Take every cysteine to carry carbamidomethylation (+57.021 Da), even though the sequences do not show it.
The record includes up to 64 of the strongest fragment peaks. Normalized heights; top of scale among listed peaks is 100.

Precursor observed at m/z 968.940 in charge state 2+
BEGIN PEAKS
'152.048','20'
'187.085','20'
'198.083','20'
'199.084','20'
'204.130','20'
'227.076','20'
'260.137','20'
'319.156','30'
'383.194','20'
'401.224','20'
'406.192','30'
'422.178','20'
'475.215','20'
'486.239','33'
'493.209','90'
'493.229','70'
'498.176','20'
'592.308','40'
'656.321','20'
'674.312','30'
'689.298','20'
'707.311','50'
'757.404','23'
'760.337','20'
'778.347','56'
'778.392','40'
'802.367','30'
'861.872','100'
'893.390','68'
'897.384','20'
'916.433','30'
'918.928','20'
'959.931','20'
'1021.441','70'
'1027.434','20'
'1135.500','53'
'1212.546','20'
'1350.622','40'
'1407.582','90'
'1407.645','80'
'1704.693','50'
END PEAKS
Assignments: 319.156 [y3], 406.192 [y4], 493.229 [y5], 707.311 [y7], 778.347 [y8], 893.390 [y9], 1021.441 [y10], 1135.500 [y11], 1407.582 [y14], 861.872 [y16++], 401.224 [b3], 674.312 [b6], 802.367 [b7], 916.433 [b8], 475.215 [y5-H2O], 689.298 [y7-H2O], 760.337 [y8-H2O], 1704.693 [y16-H2O], 1027.434 [b9-NH3], 1212.546 [b11-H2O], 959.931 [parent-H2O++]
Candidate peptides: {"ITWEGSQNQDADVSSDGK": 0.99}
Modifications: none; Elemental formula: C79H121N23O34; Bond coverage: 12 of 17; Source protein: Tol-Pal system protein TolB (tolB, P0A857); Species: Escherichia coli; Neutral mass: 1935.865 Da; Stretches of unproven order: I1-T2, G5-S6, D12-V13, D16-K18

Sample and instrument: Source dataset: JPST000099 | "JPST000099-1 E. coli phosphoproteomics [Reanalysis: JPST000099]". Material from Escherichia coli was analysed. The sample: extract: phosphopeptide enrichment. The sample was digested using trypsin. The peptides were measured on TripleTOF 5600.